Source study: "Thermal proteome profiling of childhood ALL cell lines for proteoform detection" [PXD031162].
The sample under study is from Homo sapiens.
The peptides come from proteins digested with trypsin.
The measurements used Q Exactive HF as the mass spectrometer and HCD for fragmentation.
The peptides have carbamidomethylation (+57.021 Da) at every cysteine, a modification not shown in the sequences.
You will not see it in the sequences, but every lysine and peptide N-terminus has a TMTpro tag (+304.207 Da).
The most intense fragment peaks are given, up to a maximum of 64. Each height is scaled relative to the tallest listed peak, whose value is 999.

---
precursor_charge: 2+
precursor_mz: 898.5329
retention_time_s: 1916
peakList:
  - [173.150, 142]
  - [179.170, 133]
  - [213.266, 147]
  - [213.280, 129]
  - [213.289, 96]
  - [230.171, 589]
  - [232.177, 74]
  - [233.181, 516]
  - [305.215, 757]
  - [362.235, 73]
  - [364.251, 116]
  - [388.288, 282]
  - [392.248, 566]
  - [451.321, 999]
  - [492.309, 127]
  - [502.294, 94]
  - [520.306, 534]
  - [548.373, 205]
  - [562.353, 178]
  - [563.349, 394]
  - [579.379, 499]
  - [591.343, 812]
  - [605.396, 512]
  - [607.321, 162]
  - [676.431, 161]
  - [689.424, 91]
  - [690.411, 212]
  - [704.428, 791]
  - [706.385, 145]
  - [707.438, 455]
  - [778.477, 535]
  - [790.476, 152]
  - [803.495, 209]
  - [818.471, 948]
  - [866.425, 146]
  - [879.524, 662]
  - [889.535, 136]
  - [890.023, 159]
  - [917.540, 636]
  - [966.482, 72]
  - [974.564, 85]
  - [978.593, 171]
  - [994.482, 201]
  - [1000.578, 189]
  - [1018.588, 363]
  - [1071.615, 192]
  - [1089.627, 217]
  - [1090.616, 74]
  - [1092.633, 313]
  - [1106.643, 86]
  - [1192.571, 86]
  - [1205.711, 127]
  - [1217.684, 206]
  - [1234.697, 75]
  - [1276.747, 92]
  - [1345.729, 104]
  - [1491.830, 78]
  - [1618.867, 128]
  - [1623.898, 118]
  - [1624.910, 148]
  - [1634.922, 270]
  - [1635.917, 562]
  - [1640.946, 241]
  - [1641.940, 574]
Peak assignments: 305.215 (cleaved tag), 364.251 (a1), 392.248 (b1), 451.321 (y1), 492.309 (a2), 502.294 (b2-H2O), 520.306 (b2), 562.353 (y2-NH3), 563.349 (a3), 579.379 (y2), 591.343 (b3), 676.431 (a4), 689.424 (y3-H2O), 690.411 (y3-NH3), 704.428 (b4), 707.438 (y3), 778.477 (y4), 790.476 (a5), 818.471 (b5), 879.524 (y5), 889.535 (p-H2O++), 890.023 (p-NH3++), 917.540 (b6), 978.593 (y6), 1000.578 (b7-H2O), 1018.588 (b7), 1071.615 (b8-H2O), 1089.627 (b8), 1092.633 (y7), 1205.711 (y8), 1217.684 (b9), 1276.747 (y9)
Top candidate: SQALNVTAQQK
Posterior probability: 99%
Not ruled out: -
Mods: only the fixed ones | Molecular formula: C65[13C]14H136N18[15N]4O24 | Theoretical neutral mass: 1795.0449 Da | Intensity explained: 65% | Bonds covered: 10 of 10 | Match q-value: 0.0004 | Source protein: Zinc finger protein 639 (ZNF639, Q9UID6) | Residues: 182-192 | Protein's organism: Homo sapiens | Precursor neutral mass: 1795.051 Da | Residues the ladder does not order: none